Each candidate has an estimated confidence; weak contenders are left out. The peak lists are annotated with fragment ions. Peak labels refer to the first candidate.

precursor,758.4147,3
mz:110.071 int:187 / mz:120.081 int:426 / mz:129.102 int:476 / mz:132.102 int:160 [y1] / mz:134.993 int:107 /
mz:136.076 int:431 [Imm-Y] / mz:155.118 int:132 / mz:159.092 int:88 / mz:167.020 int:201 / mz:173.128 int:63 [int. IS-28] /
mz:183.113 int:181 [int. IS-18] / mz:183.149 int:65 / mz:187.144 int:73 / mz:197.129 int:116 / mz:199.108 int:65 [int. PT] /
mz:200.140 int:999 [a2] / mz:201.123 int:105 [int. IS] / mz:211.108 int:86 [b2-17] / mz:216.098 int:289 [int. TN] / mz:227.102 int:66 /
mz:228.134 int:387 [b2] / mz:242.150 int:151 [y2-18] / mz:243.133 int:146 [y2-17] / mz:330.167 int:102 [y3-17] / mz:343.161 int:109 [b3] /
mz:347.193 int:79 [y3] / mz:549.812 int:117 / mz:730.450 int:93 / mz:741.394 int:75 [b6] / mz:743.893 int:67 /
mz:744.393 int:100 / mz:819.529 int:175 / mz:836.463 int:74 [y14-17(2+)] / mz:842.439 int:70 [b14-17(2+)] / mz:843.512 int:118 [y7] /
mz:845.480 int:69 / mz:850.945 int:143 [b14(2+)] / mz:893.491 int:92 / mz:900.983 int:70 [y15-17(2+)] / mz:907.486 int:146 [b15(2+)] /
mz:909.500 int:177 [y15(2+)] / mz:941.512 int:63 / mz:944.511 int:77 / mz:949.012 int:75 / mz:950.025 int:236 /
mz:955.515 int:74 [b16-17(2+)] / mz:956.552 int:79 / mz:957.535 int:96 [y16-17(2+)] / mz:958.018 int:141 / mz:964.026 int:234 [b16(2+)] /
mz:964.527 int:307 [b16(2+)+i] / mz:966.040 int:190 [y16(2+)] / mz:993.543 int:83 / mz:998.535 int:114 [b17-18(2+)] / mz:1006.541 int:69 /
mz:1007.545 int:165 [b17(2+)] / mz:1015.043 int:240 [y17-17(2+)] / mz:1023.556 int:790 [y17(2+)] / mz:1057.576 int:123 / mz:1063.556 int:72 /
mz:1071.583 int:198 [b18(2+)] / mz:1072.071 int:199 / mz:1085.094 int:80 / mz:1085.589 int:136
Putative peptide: NLDIERPTYTNLNRLISQI
Posterior probability: 0.98
Modified residues: none | Elemental formula: C99H165N29O32 | Precursor mass error: +2.1 ppm | Bond coverage: 10 of 18 | Residues the ladder does not order: N1-L2, E5-R6, P7-L12, N13-R14

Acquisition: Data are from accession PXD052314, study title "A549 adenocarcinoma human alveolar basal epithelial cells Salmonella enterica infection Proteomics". The study's record names Escherichia coli and Homo sapiens. Conditions of this sample: strain: A549; material: cells. Measurement was carried out with no protease digestion. Instrument = Orbitrap Exploris 480; fragmentation = HCD.